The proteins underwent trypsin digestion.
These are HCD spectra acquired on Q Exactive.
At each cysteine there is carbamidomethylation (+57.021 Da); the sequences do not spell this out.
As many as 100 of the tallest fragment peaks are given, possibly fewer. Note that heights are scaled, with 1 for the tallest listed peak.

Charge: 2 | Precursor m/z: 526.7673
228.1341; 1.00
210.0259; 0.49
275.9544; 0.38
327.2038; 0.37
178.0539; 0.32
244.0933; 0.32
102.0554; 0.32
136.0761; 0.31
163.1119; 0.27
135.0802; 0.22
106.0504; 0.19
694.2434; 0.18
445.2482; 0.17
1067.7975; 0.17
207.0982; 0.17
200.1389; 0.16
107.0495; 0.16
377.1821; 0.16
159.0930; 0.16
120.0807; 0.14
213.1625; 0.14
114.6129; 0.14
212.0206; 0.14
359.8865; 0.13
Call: LNVYINETS [fairly high]
Mods: none
Monoisotopic mass: 1051.5186 Da
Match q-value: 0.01
Neutral mass: 1051.520 Da
What each peak is:
102.06	imm E
106.05	y1
136.08	imm Y
200.14	a2
207.10	y2
228.13	b2
327.20	b3
377.18	int. NVY